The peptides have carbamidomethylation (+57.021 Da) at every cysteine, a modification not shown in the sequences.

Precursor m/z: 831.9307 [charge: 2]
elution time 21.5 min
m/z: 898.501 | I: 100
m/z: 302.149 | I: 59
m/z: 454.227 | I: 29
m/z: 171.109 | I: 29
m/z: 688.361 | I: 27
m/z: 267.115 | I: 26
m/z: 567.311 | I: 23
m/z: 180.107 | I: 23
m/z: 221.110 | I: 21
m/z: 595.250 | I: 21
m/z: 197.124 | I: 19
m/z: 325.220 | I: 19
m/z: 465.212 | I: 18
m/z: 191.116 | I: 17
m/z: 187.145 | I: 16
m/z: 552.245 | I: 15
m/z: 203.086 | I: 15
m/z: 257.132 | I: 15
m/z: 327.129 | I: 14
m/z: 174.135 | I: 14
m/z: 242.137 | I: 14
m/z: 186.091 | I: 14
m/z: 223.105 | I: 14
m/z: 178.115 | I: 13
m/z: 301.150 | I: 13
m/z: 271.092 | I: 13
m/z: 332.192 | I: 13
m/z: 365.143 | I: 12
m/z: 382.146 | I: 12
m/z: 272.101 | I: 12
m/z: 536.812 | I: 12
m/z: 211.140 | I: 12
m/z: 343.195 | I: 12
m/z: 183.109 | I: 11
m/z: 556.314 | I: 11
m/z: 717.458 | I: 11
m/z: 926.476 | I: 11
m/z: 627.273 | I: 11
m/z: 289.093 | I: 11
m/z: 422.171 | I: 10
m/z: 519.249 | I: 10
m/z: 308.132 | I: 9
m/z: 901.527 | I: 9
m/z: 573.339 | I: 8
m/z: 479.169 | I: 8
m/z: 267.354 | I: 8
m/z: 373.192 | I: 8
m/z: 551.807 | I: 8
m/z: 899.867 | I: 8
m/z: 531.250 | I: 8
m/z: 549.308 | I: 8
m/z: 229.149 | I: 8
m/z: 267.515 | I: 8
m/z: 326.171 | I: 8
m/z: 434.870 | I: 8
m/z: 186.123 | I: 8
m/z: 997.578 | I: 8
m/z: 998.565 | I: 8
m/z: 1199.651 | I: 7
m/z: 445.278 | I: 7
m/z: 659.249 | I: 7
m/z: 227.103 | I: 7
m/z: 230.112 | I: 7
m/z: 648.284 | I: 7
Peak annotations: 332.192 = y3 +GQK, 445.278 = y4 +L, 573.339 = y5 +Q, 688.361 = y6 +D, 898.501 = y8 +PL, 997.578 = y9 +V, 556.314 = y10^2 +N, 171.109 = b2 +AV, 302.149 = b3 +M, 465.212 = b4 +Y, 552.245 = b5 +S, 648.284 = b6-H2O, 301.150 = internal SNV, 326.171 = internal PLD, 365.143 = internal YSN, 454.227 = internal PLDQ, 567.311 = internal PLDQL
Candidates:
- AVMYSNVPLDQLGQK (firm, 99%)
Modifications: none | Precursor mass error: +1.3 ppm | Matched intensity: 41% | Backbone bonds with an ion: 10 of 14 | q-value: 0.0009 | Neutral mass: 1661.847 Da | Order taken from the database: A1-V2, P8-L9, G13-K15

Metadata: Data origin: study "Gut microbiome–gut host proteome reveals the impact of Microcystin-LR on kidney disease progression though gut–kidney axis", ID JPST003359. Conditions of this sample: treatment: no microcystin-LR. Digested with trypsin.